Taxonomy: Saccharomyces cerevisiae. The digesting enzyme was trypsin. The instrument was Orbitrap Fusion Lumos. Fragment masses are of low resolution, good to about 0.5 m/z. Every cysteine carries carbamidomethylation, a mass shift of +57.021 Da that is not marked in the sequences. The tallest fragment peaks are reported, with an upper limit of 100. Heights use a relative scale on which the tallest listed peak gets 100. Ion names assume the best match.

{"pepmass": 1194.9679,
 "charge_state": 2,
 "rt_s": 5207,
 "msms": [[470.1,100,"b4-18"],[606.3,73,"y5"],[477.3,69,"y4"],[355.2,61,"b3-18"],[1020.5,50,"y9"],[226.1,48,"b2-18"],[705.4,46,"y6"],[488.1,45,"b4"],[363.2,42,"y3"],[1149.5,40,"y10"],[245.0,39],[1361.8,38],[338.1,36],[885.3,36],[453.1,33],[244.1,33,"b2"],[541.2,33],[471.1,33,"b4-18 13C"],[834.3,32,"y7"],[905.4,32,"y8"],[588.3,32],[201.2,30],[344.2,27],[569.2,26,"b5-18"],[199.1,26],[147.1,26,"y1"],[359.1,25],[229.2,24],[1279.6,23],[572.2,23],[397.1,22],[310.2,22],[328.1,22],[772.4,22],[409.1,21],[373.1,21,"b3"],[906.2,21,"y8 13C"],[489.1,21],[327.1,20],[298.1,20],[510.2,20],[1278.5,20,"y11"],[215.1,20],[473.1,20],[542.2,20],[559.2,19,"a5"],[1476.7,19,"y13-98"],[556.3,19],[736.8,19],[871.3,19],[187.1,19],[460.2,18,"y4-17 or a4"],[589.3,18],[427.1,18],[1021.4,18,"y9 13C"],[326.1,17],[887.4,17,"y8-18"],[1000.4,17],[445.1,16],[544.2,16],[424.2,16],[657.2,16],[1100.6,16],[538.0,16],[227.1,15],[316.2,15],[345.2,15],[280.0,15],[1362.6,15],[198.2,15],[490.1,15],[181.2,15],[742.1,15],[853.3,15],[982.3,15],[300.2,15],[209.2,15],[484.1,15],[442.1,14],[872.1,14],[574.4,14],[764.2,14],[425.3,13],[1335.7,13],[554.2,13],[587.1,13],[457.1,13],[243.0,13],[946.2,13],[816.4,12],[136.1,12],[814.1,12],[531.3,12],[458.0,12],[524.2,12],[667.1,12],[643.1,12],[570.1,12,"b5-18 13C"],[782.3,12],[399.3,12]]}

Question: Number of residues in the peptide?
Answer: It contains 20 residues.

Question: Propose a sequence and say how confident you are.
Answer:
1. ENEDVEVDT[Phospho]EEDAEVENSEK (confident)

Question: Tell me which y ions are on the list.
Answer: y1, y3, y4, y5, y6, y7, y8, y9, y10 and y11.

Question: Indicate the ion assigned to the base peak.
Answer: That's b4-18 at m/z 470.1, in other words the first 4 residues (ENED), charge 1+ after loss of water.

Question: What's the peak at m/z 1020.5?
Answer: At m/z 1020.5 the ion is y9, which denotes the last 9 residues (DAEVENSEK), charge 1+.